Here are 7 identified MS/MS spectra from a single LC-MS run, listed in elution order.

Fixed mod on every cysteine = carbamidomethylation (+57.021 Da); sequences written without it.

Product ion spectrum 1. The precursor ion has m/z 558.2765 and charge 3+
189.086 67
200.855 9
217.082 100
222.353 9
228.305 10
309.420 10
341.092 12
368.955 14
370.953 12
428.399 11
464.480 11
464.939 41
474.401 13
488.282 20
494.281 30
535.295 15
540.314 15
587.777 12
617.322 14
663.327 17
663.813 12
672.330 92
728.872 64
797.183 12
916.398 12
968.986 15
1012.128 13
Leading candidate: SELPRSEEQEAAAQK
Estimated confidence: 0.90
Ions assigned:
189.086 67 a2
200.855 9 unassigned
217.082 100 b2
222.353 9 unassigned
228.305 10 unassigned
309.420 10 unassigned
341.092 12 unassigned
368.955 14 unassigned
370.953 12 unassigned
428.399 11 unassigned
464.480 11 unassigned
464.939 41 unassigned
474.401 13 unassigned
488.282 20 y5
494.281 30 unassigned
535.295 15 unassigned
540.314 15 unassigned
587.777 12 unassigned
617.322 14 y6
663.327 17 y12-H2O(2+)
663.813 12 y12-NH3(2+)
672.330 92 y12(2+)
728.872 64 y13(2+)
797.183 12 unassigned
916.398 12 unassigned
968.986 15 unassigned
1012.128 13 unassigned

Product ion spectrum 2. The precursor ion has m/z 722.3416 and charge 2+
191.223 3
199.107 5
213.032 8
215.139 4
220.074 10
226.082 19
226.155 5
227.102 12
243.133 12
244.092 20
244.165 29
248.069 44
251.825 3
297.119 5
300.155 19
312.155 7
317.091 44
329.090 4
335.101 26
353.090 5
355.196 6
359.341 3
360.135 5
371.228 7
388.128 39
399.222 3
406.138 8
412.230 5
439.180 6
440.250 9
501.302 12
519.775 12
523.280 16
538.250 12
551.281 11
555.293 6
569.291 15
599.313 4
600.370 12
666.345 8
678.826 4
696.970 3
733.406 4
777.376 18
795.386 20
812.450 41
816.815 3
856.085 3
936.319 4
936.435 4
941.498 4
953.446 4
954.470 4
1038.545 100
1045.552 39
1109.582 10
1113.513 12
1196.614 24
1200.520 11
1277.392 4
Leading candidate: SCSAPEPDVKEPK
Estimated confidence: 0.99
Ions assigned:
191.223 3 unassigned
199.107 5 PE-CO internal
213.032 8 unassigned
215.139 4 unassigned
220.074 10 a2
226.082 19 unassigned
226.155 5 y2-H2O
227.102 12 PE internal
243.133 12 unassigned
244.092 20 unassigned
244.165 29 y2
248.069 44 b2
251.825 3 unassigned
297.119 5 unassigned
300.155 19 unassigned
312.155 7 PDV internal
317.091 44 b3-H2O
329.090 4 unassigned
335.101 26 b3
353.090 5 unassigned
355.196 6 y3-H2O
359.341 3 unassigned
360.135 5 unassigned
371.228 7 unassigned
388.128 39 b4-H2O
399.222 3 unassigned
406.138 8 b4
412.230 5 unassigned
439.180 6 PEPD internal
440.250 9 PDVK internal
501.302 12 y4
519.775 12 y9(2+)
523.280 16 unassigned
538.250 12 PEPDV internal
551.281 11 unassigned
555.293 6 y10(2+)
569.291 15 PDVKE internal
599.313 4 unassigned
600.370 12 y5
666.345 8 PEPDVK internal
678.826 4 y12(2+)
696.970 3 unassigned
733.406 4 unassigned
777.376 18 unassigned
795.386 20 unassigned
812.450 41 y7
816.815 3 unassigned
856.085 3 unassigned
936.319 4 unassigned
936.435 4 unassigned
941.498 4 y8
953.446 4 unassigned
954.470 4 unassigned
1038.545 100 y9
1045.552 39 unassigned
1109.582 10 y10
1113.513 12 unassigned
1196.614 24 y11
1200.520 11 b11
1277.392 4 unassigned

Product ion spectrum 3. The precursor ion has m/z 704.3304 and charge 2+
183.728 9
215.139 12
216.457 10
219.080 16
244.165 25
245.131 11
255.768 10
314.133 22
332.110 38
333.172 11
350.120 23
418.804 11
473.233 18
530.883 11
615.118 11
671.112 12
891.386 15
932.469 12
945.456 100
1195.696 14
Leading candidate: MSMLPSAQQQMR
Estimated confidence: 0.90
Ions assigned:
183.728 9 unassigned
215.139 12 unassigned
216.457 10 unassigned
219.080 16 b2
244.165 25 unassigned
245.131 11 ML internal
255.768 10 unassigned
314.133 22 unassigned
332.110 38 b3-H2O
333.172 11 unassigned
350.120 23 b3
418.804 11 unassigned
473.233 18 y8(2+)
530.883 11 unassigned
615.118 11 unassigned
671.112 12 unassigned
891.386 15 unassigned
932.469 12 unassigned
945.456 100 y8
1195.696 14 unassigned

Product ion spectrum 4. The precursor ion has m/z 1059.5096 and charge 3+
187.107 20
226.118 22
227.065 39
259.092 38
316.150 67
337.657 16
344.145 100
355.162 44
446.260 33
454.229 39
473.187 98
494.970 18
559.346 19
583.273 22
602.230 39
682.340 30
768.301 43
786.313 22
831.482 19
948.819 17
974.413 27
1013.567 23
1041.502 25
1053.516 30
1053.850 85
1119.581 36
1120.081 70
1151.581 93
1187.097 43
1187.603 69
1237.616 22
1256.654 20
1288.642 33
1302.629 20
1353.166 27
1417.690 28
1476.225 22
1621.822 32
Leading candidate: (ac)-SDVEETTAPQEVEVSAEAGKGQM(ox)SVLDALK
Estimated confidence: 0.90
Ions assigned:
187.107 20 VS internal
226.118 22 PQ internal
227.065 39 b2-H2O
259.092 38 EE internal
316.150 67 a3
337.657 16 unassigned
344.145 100 b3
355.162 44 PQE internal
446.260 33 y4
454.229 39 PQEV internal
473.187 98 b4
494.970 18 unassigned
559.346 19 y5
583.273 22 PQEVE internal
602.230 39 b5
682.340 30 PQEVEV internal
768.301 43 unassigned
786.313 22 b7-H2O
831.482 19 unassigned
948.819 17 unassigned
974.413 27 unassigned
1013.567 23 y10-CH4SO
1041.502 25 unassigned
1053.516 30 unassigned
1053.850 85 unassigned
1119.581 36 y22-CH4SO(2+)
1120.081 70 y22-CH4SO(2+) iso1
1151.581 93 y22(2+)
1187.097 43 y23(2+)
1187.603 69 y23(2+) iso1
1237.616 22 y24(2+)
1256.654 20 unassigned
1288.642 33 unassigned
1302.629 20 unassigned
1353.166 27 unassigned
1417.690 28 unassigned
1476.225 22 unassigned
1621.822 32 unassigned

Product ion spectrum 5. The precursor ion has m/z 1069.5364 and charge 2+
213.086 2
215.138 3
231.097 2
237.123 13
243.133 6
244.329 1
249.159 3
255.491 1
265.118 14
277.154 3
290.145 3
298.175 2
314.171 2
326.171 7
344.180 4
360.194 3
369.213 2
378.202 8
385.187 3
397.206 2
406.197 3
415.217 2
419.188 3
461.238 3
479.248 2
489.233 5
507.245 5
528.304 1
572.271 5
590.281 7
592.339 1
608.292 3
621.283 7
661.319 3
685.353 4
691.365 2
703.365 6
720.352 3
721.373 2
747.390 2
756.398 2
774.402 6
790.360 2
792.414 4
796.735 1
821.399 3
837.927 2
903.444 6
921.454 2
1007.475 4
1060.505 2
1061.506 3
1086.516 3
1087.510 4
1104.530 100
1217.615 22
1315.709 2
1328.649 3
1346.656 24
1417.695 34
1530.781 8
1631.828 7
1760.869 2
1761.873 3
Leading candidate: TYLETLAEIPWTVTTEDR
Estimated confidence: 0.99
Ions assigned:
213.086 2 ET-H2O internal
215.138 3 TL internal
231.097 2 ET internal
237.123 13 a2
243.133 6 LE internal
244.329 1 unassigned
249.159 3 YL-CO internal
255.491 1 unassigned
265.118 14 b2
277.154 3 YL internal
290.145 3 y2
298.175 2 unassigned
314.171 2 LAE internal
326.171 7 LET-H2O internal
344.180 4 LET internal
360.194 3 b3-H2O
369.213 2 unassigned
378.202 8 b3
385.187 3 PWT internal
397.206 2 unassigned
406.197 3 YLE internal
415.217 2 ETLA internal
419.188 3 y3
461.238 3 unassigned
479.248 2 a4
489.233 5 b4-H2O
507.245 5 b4
528.304 1 unassigned
572.271 5 unassigned
590.281 7 b5-H2O
592.339 1 unassigned
608.292 3 b5
621.283 7 y5
661.319 3 unassigned
685.353 4 unassigned
691.365 2 unassigned
703.365 6 b6-H2O
720.352 3 y6
721.373 2 b6
747.390 2 unassigned
756.398 2 unassigned
774.402 6 b7-H2O
790.360 2 unassigned
792.414 4 b7
796.735 1 unassigned
821.399 3 y7
837.927 2 unassigned
903.444 6 b8-H2O
921.454 2 b8
1007.475 4 y8
1060.505 2 unassigned
1061.506 3 unassigned
1086.516 3 y9-H2O
1087.510 4 y9-NH3
1104.530 100 y9
1217.615 22 y10
1315.709 2 unassigned
1328.649 3 y11-H2O
1346.656 24 y11
1417.695 34 y12
1530.781 8 y13
1631.828 7 y14
1760.869 2 y15
1761.873 3 y15 iso1

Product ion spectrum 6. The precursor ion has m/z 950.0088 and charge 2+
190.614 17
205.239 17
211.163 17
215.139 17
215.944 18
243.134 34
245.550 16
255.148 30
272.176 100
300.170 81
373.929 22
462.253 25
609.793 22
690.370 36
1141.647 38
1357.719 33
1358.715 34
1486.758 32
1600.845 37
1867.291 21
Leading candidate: WLIETDGPALLEVVTDK
Estimated confidence: 0.90
Ions assigned:
190.614 17 unassigned
205.239 17 unassigned
211.163 17 unassigned
215.139 17 IE-CO internal
215.944 18 unassigned
243.134 34 IE internal
245.550 16 unassigned
255.148 30 unassigned
272.176 100 a2
300.170 81 b2
373.929 22 unassigned
462.253 25 y4
609.793 22 unassigned
690.370 36 y6
1141.647 38 y11
1357.719 33 y13
1358.715 34 y13 iso1
1486.758 32 y14
1600.845 37 unassigned
1867.291 21 unassigned

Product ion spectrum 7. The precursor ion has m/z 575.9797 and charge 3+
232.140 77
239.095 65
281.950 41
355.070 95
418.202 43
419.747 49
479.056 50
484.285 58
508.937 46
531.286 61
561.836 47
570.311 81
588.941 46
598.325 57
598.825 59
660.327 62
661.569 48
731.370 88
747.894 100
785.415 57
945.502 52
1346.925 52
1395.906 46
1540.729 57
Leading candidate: RRPIEETLAEIGEGR
Estimated confidence: 0.99
Ions assigned:
232.140 77 y2
239.095 65 unassigned
281.950 41 unassigned
355.070 95 unassigned
418.202 43 y4
419.747 49 unassigned
479.056 50 unassigned
484.285 58 unassigned
508.937 46 unassigned
531.286 61 y5
561.836 47 unassigned
570.311 81 p-NH3(3+)
588.941 46 unassigned
598.325 57 b10(2+)
598.825 59 b10(2+) iso1
660.327 62 y6
661.569 48 unassigned
731.370 88 y7
747.894 100 b13(2+)
785.415 57 y14(2+)
945.502 52 y9
1346.925 52 unassigned
1395.906 46 unassigned
1540.729 57 unassigned

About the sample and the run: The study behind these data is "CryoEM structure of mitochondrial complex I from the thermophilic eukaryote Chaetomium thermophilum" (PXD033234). Taxon: Thermochaetoides thermophila. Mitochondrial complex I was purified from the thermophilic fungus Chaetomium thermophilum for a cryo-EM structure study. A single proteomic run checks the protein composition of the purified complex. Proteins were cut into peptides with trypsin. Fragmentation: HCD; instrument: Orbitrap Fusion Lumos.